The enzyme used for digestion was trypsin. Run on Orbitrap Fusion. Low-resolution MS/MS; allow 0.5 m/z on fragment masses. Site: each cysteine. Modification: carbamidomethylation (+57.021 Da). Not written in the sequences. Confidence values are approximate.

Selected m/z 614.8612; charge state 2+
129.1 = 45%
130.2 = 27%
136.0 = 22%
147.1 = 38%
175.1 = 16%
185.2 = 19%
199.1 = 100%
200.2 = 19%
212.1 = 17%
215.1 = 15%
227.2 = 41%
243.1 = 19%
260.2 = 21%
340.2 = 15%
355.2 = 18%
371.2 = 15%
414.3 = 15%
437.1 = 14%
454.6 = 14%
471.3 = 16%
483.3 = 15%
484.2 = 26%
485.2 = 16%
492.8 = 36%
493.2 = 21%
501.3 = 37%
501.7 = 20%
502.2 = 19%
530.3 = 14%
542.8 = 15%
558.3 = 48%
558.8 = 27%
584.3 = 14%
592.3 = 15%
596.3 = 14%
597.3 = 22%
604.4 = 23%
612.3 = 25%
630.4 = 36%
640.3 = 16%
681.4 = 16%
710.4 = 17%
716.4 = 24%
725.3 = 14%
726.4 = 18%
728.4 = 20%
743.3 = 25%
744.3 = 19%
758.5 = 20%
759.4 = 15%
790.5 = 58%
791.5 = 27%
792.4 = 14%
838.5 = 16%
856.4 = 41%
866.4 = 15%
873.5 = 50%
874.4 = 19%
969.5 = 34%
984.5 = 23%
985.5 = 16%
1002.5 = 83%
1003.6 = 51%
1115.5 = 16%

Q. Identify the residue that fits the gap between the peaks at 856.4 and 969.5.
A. Subtraction gives 113.1, which matches the residue mass of leucine or isoleucine (L/I) (113.1).

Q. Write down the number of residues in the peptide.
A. Length: 10 residues.

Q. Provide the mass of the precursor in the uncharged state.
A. 1227.708 Da, found by subtracting 1.00728 from the m/z and multiplying the difference by 2.

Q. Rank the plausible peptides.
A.
- LLEDKEQLIK, probability 99%

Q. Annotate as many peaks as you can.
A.
mz,ion
147.1,y1
260.2,y2
501.3,y4
630.4,y5
758.5,y6
873.5,y7
1002.5,y8
501.7,y8++
1115.5,y9
558.3,y9++
227.2,b2
471.3,b4
728.4,b6
856.4,b7
969.5,b8
129.1,y1-H2O
243.1,y2-NH3
355.2,y3-H2O
483.3,y4-H2O
612.3,y5-H2O
984.5,y8-H2O
710.4,b6-H2O
838.5,b7-H2O
199.1,a2
874.4,y7 iso1
1003.6,y8 iso1

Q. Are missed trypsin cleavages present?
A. Yes; the enzyme missed 1, after K5.

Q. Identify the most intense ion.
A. Assignment for m/z 199.1: a2, i.e. the first 2 residues (LL), charge 1+, minus CO.

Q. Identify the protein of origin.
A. 6-phosphogluconolactonase (pgl, Q118T7), residues 7 to 16.

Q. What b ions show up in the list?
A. b2, b4, b6, b7 and b8.